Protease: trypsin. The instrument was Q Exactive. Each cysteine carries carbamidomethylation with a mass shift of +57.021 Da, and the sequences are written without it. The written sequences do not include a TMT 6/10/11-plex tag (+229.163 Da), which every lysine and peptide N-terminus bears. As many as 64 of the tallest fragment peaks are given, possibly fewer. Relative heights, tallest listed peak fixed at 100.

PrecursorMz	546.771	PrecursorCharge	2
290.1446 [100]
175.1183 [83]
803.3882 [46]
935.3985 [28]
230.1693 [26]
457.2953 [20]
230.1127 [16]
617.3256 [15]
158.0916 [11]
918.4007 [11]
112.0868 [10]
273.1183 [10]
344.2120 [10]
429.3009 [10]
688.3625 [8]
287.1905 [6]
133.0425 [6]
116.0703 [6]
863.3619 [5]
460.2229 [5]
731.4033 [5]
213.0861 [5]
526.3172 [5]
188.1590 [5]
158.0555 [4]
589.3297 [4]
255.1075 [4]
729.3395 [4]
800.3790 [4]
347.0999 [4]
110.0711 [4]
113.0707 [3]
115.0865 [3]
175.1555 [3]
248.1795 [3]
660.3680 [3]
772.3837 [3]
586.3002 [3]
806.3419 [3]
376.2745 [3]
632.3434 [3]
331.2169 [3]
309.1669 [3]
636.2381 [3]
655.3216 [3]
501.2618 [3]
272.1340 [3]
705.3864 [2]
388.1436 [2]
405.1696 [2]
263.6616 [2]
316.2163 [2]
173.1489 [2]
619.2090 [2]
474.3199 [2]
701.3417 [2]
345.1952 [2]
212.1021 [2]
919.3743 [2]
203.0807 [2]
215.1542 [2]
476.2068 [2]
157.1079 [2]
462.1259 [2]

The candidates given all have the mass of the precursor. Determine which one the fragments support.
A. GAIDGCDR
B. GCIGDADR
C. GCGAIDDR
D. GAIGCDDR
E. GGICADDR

Answer: E, GGICADDR.

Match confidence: 99%
Interpreted peaks: y2 at 290.1446, y1 at 175.1183, b6 at 803.3882, tag ion at 230.1693, b3 at 457.2953, b4 at 617.3256, y1-NH3 at 158.0916, immonium R-NH3 at 112.0868, y2-NH3 at 273.1183, b2 at 344.2120, a3 at 429.3009, b5 at 688.3625, b1 at 287.1905, immonium C(cam) at 133.0425, a4 at 589.3297, internal CAD at 347.0999, a5 at 660.3680, y7 at 806.3419, y5 at 636.2381, y2-H2O at 272.1340, y3-NH3 at 388.1436, y3 at 405.1696, a2 at 316.2163, y5-NH3 at 619.2090, y4 at 476.2068, y1-H2O at 157.1079, internal CADD at 462.1259